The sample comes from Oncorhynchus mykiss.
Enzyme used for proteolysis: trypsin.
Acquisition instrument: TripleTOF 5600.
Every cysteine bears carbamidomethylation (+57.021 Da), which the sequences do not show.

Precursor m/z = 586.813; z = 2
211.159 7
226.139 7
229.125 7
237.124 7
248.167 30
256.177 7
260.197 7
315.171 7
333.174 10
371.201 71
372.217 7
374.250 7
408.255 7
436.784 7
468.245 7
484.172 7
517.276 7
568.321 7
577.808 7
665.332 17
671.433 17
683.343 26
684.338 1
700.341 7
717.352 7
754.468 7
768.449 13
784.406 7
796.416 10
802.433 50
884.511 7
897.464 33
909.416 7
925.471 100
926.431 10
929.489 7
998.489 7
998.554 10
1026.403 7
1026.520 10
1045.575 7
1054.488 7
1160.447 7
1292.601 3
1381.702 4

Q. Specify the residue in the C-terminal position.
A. K, that is, lysine.

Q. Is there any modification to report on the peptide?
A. Nope.

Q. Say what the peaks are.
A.
* 802.433 = y_7
* 256.177 = b_2
* 371.201 = b_3
* 683.343 = b_6
* 796.416 = b_7
* 925.471 = b_8
* 1026.520 = b_9
* 784.406 = y_7-H2O
* 665.332 = b_6-H2O
* 333.174 = b_6-H2O++
* 577.808 = precursor-H2O++

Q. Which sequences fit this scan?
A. RVDPQSLETK
ID confidence: confident, 99%

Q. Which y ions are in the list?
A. y7.